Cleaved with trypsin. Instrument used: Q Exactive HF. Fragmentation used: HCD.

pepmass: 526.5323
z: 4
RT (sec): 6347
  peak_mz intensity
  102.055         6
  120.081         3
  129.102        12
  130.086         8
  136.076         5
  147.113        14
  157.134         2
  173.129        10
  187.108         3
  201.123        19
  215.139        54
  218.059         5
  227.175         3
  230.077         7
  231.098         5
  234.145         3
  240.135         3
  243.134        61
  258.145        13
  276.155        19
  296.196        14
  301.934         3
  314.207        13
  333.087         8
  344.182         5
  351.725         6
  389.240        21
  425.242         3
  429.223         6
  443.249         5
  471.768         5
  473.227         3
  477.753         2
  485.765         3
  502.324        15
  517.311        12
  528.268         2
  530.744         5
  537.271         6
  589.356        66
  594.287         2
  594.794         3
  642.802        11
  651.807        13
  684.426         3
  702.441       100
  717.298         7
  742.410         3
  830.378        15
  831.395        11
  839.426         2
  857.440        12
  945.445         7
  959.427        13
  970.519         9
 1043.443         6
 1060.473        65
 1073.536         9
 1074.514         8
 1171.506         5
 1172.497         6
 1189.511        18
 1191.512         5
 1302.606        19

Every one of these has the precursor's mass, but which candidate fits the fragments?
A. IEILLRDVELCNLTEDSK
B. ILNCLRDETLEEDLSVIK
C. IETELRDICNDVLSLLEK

Final answer: C, IETELRDICNDVLSLLEK. The number of matched b and y ions is 3 for A, 2 for B and 20 for C.

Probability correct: 99%
Annotated peaks: 102.055 -> E immonium, 129.102 -> y1-H2O, 130.086 -> y1-NH3, 147.113 -> y1, 173.129 -> internal-LS-CO, 201.123 -> internal-LS, 215.139 -> a2, 218.059 -> internal-CN, 227.175 -> internal-LL, 230.077 -> internal-ND, 231.098 -> internal-ET, 243.134 -> b2, 258.145 -> y2-H2O, 276.155 -> y2, 296.196 -> internal-LSL-H2O, 314.207 -> internal-LSL, 333.087 -> internal-CND, 344.182 -> b3, 351.725 -> y6^2+, 389.240 -> y3, 429.223 -> b7^2+, 443.249 -> internal-SLLE, 473.227 -> b4, 485.765 -> b8^2+, 502.324 -> y4, 528.268 -> b9-H2O^2+, 537.271 -> b9^2+, 589.356 -> y5, 594.287 -> b10^2+, 594.794 -> b10^2+ isotope, 642.802 -> b11-H2O^2+, 651.807 -> b11^2+, 684.426 -> y6-H2O, 702.441 -> y6, 742.410 -> b6, 839.426 -> b7-H2O, 857.440 -> b7, 970.519 -> b8, 1073.536 -> b9, 1302.606 -> b11